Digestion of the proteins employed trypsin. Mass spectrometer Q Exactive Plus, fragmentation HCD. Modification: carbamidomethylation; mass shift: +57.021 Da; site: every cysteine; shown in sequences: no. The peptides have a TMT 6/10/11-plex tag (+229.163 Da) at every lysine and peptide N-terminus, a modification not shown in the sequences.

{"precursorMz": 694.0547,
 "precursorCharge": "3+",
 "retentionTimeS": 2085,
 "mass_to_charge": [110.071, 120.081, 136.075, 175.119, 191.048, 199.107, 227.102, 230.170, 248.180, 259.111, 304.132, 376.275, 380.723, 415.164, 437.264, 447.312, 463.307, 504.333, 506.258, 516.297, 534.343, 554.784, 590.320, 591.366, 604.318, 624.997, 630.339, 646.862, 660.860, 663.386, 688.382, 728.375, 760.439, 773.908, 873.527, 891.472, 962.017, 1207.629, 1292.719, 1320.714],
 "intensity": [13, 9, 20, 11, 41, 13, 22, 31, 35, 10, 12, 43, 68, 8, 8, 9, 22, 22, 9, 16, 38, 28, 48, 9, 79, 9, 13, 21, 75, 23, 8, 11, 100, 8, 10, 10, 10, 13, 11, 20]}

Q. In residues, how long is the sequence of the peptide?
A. It contains 14 residues.

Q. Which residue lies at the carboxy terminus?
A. Lysine [K].

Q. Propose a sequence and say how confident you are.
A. FREEYGPVLPEASK (confidence 99%)

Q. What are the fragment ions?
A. 120.081: imm. F | 136.075: imm. Y | 199.107: internal PE-CO | 227.102: internal PE | 230.170: cleaved tag | 376.275: y1 | 380.723: y5^2+ | 437.264: y6^2+ | 463.307: y2 | 506.258: b6^2+ | 534.343: y3 | 554.784: b7^2+ | 604.318: b8^2+ | 660.860: b9^2+ | 663.386: y4 | 688.382: parent-NH3^3+ | 760.439: y5 | 773.908: b11^2+ | 873.527: y6 | 1207.629: b8 | 1292.719: a9 | 1320.714: b9

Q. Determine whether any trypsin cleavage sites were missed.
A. 1, C-terminal to R2.